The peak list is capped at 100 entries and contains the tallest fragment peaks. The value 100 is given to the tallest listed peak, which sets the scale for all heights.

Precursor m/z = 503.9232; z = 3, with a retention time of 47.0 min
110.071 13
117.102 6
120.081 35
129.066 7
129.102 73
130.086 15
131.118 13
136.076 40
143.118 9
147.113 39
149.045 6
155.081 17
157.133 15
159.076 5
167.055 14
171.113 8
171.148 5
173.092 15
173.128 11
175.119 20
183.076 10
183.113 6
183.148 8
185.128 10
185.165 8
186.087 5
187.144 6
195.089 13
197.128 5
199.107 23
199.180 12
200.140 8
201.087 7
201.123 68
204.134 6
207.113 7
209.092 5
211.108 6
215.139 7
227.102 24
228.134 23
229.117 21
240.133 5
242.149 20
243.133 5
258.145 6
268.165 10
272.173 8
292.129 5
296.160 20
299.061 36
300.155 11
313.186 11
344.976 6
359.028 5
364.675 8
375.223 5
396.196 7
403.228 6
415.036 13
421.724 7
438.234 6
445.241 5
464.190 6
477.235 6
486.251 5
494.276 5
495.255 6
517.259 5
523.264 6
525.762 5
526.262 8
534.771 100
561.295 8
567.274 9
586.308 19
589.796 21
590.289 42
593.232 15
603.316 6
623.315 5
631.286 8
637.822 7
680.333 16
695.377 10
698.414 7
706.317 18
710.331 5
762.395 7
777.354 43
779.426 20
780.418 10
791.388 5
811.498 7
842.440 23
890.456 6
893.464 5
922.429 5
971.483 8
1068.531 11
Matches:
1. EALQPEFKEYQK (almost certain)
Modifications: none
Precursor mass error: -2.2 ppm
Matched intensity: 39%
Cleavages seen: 8 of 11
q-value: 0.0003
Precursor neutral mass: 1508.748 Da
Residues the ladder does not order: E1-A2, L3-Q4, Y10-Q11
Marked peaks:
| m/z | ion |
|---|---|
| 120.081 | imm. F |
| 129.102 | y_1-H2O |
| 130.086 | y_1-NH3 |
| 136.076 | imm. Y |
| 147.113 | y_1 |
| 173.092 | a_2 |
| 183.076 | b_2-H2O |
| 201.087 | b_2 |
| 211.108 | y_3-NH3²⁺ |
| 258.145 | y_2-NH3 |
| 296.160 | b_3-H2O |
| 313.186 | internal ALQ |
| 421.724 | y_6²⁺ |
| 438.234 | y_3 |
| 477.235 | y_7-H2O²⁺ |
| 525.762 | y_8-H2O²⁺ |
| 526.262 | y_8-NH3²⁺ |
| 534.771 | y_8²⁺ |
| 567.274 | y_4 |
| 589.796 | y_9-H2O²⁺ |
| 590.289 | y_9-NH3²⁺ |
| 695.377 | y_5 |
| 842.440 | y_6 |
| 971.483 | y_7 |
| 1068.531 | y_8 |

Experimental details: Digestion protease: trypsin.